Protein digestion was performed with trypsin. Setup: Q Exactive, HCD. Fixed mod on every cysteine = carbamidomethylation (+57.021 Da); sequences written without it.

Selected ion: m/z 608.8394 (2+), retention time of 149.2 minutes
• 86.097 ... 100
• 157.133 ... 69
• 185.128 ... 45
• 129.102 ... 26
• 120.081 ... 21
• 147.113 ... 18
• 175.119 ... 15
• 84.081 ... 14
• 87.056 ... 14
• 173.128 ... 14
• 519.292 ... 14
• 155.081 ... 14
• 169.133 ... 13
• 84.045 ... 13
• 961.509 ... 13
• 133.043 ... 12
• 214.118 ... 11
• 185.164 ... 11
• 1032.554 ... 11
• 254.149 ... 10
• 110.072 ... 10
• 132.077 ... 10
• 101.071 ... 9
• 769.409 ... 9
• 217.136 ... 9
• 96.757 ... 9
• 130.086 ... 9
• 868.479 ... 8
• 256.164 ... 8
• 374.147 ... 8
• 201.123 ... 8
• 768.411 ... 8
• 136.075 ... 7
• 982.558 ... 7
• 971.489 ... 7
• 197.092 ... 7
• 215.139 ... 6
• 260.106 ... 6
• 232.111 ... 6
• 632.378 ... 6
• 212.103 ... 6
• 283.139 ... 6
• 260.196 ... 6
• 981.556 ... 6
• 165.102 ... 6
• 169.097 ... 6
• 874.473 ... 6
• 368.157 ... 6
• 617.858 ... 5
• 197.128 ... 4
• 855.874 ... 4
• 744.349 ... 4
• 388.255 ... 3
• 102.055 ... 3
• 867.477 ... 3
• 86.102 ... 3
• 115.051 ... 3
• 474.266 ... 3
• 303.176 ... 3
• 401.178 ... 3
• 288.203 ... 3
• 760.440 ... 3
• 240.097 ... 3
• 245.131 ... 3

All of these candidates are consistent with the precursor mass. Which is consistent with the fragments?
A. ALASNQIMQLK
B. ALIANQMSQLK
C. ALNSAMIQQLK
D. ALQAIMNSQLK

Candidate A, ALASNQIMQLK. Count of matched b and y ions: 11 for A, 5 for B, 6 for C and 5 for D.

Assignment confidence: 0.99
What each peak is: 84.05 [immonium Q-NH3], 84.08 [immonium K-NH3], 86.10 [immonium L/I], 87.06 [immonium N], 101.07 [immonium Q], 129.10 [y1-H2O], 130.09 [y1-NH3], 147.11 [y1], 157.13 [a2], 185.13 [b2], 217.14 [int. IM-CO], 232.11 [int. MQ-CO], 245.13 [int. IM], 256.16 [b3], 260.11 [int. MQ], 260.20 [y2], 388.26 [y3], 401.18 [int. ASNQ], 519.29 [y4], 632.38 [y5], 760.44 [y6], 874.47 [y7], 961.51 [y8], 1032.55 [y9]